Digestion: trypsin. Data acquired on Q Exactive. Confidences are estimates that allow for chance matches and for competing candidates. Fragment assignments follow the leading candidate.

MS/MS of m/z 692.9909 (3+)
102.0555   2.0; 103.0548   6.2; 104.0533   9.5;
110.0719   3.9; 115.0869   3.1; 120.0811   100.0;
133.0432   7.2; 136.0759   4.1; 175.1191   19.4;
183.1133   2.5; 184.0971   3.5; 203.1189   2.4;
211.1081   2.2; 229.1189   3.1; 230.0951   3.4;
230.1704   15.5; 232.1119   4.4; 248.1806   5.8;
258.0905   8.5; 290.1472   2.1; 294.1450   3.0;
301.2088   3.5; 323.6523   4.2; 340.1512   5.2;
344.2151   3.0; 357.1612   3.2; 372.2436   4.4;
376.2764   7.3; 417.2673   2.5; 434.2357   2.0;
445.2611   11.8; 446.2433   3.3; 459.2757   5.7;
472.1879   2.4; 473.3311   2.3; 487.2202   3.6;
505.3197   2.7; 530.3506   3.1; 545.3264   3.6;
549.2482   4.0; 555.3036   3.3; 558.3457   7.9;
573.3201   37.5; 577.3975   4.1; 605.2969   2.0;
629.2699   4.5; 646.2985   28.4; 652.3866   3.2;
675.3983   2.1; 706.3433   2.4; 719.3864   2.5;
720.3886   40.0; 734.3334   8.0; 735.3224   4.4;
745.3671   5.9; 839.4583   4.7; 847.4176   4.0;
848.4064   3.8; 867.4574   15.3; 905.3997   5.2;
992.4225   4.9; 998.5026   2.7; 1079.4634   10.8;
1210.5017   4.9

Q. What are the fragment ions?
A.
- y1, 175.1191
- y2, 290.1472
- y4, 549.2482
- y5, 646.2985
- y5^2+, 323.6523
- y6, 745.3671
- y7, 905.3997
- y8, 992.4225
- y9, 1079.4634
- y10, 1210.5017
- b1, 301.2088
- b2, 372.2436
- b3, 459.2757
- b4, 573.3201
- b5, 720.3886
- b6, 867.4574
- b7, 998.5026
- y5-NH3, 629.2699
- b4-H2O, 555.3036
- a4, 545.3264
- a6, 839.4583
- internal PC(cam)-CO, 230.0951
- internal PC(cam), 258.0905
- internal C(cam)VP, 357.1612
- internal PC(cam)VD, 472.1879
- imm M, 104.0533
- imm F, 120.0811
- imm C(cam), 133.0432
- whole tag, 230.1704

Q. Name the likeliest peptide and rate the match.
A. (tmt)-AASNFFMSSC(cam)VPC(cam)VDR (confidence 99%)

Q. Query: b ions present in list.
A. b1, b2, b3, b4, b5, b6 and b7.

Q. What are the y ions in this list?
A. y1, y2, y4, y5, y6, y7, y8, y9 and y10.

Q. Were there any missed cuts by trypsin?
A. Count: 0.

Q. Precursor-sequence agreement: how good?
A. The theoretical m/z is 692.9883, which gives an error of +3.8 ppm.